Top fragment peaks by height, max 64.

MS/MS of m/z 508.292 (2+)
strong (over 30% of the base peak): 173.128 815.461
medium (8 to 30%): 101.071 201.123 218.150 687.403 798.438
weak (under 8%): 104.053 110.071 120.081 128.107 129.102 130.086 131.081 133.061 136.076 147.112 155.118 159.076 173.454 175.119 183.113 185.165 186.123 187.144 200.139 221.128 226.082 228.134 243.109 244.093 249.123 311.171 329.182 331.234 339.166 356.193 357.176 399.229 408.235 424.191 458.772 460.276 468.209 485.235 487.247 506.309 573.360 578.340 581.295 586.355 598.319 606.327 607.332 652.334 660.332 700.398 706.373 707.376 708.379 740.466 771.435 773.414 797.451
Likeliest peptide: LSQNLEALK (moderate)
Observed mass: 1014.569 Da
Fragment matches: Imm-Q 101.071, y1-H2O 129.102, y1-NH3 130.086, y1 147.112, a2 173.128, b2-H2O 183.113, NL-CO internal 200.139, b2 201.123, NL internal 228.134, QN internal 243.109, b3-H2O 311.171, b3 329.182, y3 331.234, NLE-H2O internal 339.166, QNL internal 356.193, NLE internal 357.176, y7-H2O²⁺ 399.229, y7²⁺ 408.235, y4 460.276, QNLE internal 485.235, y5 573.360, y6 687.403, y7-H2O 797.451, y7-NH3 798.438, y7 815.461

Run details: The digest was prepared with trypsin. Peptides were fragmented with HCD and the spectra were recorded on Orbitrap Fusion.